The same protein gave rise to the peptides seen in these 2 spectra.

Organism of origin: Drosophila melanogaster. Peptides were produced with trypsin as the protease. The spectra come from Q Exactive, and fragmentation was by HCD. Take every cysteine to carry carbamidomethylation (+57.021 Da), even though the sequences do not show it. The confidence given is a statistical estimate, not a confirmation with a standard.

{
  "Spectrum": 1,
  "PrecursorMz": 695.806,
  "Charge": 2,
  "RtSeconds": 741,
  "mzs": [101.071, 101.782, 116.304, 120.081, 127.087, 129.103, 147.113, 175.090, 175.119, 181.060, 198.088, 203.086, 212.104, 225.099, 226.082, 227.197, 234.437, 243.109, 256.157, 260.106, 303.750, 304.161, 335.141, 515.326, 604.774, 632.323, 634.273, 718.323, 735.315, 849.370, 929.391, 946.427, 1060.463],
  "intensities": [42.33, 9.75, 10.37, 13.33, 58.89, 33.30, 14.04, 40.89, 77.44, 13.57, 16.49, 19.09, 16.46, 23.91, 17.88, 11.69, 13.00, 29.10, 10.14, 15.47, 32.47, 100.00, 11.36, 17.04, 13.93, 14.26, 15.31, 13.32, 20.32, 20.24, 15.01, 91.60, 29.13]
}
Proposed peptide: AMQNPNTTNDER
Chance of being right: 99%
Peak labels: 175.119 = y1 | 304.161 = y2 | 634.273 = y5 | 735.315 = y6 | 849.370 = y7 | 946.427 = y8 | 1060.463 = y9 | 203.086 = b2 | 929.391 = y8-NH3 | 175.090 = a2 | 212.104 = internal NP | 243.109 = internal QN | 260.106 = internal MQ | 101.071 = immonium Q

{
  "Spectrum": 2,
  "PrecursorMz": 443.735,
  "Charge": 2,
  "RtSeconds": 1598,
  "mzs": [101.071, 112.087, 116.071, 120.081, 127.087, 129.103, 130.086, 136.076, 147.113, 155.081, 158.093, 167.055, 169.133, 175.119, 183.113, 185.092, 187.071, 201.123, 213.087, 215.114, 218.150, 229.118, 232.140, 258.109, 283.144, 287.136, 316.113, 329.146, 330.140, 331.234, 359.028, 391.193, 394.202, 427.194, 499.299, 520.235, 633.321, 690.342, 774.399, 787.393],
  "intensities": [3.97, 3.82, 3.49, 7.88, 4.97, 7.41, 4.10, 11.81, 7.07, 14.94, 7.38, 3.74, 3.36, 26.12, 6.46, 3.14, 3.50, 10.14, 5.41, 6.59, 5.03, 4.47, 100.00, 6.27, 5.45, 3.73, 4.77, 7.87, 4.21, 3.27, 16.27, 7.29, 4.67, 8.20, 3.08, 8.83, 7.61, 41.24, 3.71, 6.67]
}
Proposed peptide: VPGLETDR
Chance of being right: 99%
Peak labels: 175.119 = y1 | 391.193 = y3 | 520.235 = y4 | 633.321 = y5 | 690.342 = y6 | 787.393 = y7 | 394.202 = y7(2+) | 158.093 = y1-NH3 | 169.133 = a2 | 112.087 = immonium R-NH3

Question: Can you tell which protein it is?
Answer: carnitine O-palmitoyltransferase (whd, Q9V3K9).

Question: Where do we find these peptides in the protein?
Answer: VPGLETDR (316-323), AMQNPNTTNDER (615-626).

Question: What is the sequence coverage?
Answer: Coverage: 20 of 782 residues, 3%.